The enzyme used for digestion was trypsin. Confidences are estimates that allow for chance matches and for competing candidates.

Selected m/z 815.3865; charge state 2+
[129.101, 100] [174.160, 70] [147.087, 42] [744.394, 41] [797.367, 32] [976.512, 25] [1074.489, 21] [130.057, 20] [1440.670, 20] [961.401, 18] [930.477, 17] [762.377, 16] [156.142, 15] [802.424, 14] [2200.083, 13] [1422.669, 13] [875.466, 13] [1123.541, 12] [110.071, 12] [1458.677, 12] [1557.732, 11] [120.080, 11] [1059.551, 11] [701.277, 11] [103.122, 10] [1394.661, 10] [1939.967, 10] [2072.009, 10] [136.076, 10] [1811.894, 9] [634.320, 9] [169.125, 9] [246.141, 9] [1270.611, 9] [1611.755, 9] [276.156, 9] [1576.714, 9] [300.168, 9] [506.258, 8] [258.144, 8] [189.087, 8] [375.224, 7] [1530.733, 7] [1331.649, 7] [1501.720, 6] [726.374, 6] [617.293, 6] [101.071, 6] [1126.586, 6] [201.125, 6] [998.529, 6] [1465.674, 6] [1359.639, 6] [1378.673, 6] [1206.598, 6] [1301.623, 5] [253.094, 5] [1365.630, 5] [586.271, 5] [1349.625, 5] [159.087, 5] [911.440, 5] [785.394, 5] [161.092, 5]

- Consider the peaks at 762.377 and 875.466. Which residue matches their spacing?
  The gap is 113.089, which matches leucine or isoleucine (L/I), residue mass 113.084.

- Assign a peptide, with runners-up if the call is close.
  STGNFM[+15.9949]TLQQMVEK
Assignment confidence: very high

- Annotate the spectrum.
  - Imm-Q, 101.071
- Imm-F, 120.080
- y1-H2O, 129.101
- a2, 161.092
- b2, 189.087
- y2-H2O, 258.144
- y2, 276.156
- y3, 375.224
- y4, 506.258
- y5-NH3, 617.293
- y5, 634.320
- y6, 762.377
- y7, 875.466
- y8, 976.512
- y9-CH4SO, 1059.551
- y9, 1123.541
- y10, 1270.611

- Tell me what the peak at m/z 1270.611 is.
  What appears at m/z 1270.611 is y10, namely the last 10 residues (FMTLQQMVEK), charge 1+.

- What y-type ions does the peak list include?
  y2, y3, y4, y5, y6, y7, y8, y9 and y10.